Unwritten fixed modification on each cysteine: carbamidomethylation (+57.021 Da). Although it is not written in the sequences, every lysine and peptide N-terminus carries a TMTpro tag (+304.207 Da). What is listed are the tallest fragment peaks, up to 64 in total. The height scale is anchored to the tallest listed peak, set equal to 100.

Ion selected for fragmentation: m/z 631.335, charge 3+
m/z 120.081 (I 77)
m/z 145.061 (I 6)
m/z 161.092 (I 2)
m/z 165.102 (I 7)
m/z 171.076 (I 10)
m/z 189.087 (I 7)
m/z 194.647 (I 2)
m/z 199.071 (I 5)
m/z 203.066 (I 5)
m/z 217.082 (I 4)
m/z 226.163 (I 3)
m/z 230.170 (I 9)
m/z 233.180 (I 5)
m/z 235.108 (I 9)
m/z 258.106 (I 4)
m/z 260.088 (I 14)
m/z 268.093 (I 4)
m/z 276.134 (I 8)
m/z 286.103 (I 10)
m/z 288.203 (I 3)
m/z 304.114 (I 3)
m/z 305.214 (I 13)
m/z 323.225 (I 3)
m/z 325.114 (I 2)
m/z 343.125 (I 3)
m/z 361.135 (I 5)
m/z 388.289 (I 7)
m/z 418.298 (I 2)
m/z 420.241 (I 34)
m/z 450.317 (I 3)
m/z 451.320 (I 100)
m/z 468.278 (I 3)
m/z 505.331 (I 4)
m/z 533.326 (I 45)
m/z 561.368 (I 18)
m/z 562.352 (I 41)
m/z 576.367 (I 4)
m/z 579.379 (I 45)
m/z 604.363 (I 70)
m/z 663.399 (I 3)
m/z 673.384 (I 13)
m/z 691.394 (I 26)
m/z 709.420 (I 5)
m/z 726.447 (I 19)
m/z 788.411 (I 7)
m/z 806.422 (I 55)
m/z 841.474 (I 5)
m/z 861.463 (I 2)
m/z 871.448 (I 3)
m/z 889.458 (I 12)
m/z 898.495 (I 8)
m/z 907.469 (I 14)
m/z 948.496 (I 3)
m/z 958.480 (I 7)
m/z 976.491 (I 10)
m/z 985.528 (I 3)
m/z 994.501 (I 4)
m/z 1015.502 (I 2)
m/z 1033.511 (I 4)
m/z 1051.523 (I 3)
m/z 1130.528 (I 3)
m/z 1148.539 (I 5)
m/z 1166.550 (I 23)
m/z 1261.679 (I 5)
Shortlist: {"DIASDTSGDFQK": 0.99}
PTMs: only the fixed ones
Monoisotopic mass: 1890.9820 Da
Share of listed intensity explained: 89%
Cleavages seen: 11 of 11
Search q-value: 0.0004
Protein: Annexin (ANXA1, A0A9F2Q3T3)
Location: 162-173
Organism: Python bivittatus
Observed mass: 1890.983 Da
Order not fixed by the main ion series: none
Fragment annotation:
451.320 → y1
226.163 → y1^2+
579.379 → y2
726.447 → y3
841.474 → y4
898.495 → y5
985.528 → y6
420.241 → b1
533.326 → b2
604.363 → b3
691.394 → b4
806.422 → b5
907.469 → b6
994.501 → b7
1051.523 → b8
1166.550 → b9
561.368 → y2-H2O
562.352 → y2-NH3
709.420 → y3-NH3
673.384 → b4-H2O
788.411 → b5-H2O
889.458 → b6-H2O
976.491 → b7-H2O
1033.511 → b8-H2O
1148.539 → b9-H2O
505.331 → a2
576.367 → a3
663.399 → a4
145.061 → int(SG)
161.092 → int(TS-CO)
171.076 → int(TS-H2O)
189.087 → int(TS)
199.071 → int(DT-H2O)
203.066 → int(SD)
217.082 → int(DT)
260.088 → int(SGD)
276.134 → int(FQ)
286.103 → int(SDT-H2O)
304.114 → int(SDT)
361.135 → int(DTSG)
120.081 → immonium F
305.214 → cleaved tag

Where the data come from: The material is from Python bivittatus. Sample conditions: material: heart ventricle tissue; mixed: pooled feeding timepoints (TMT multiplex). The peptides come from proteins digested with trypsin. Instrument of acquisition: Q Exactive HF-X. The peak lists were processed by MaxQuant, which moves fragments of known charge to their 1+ m/z.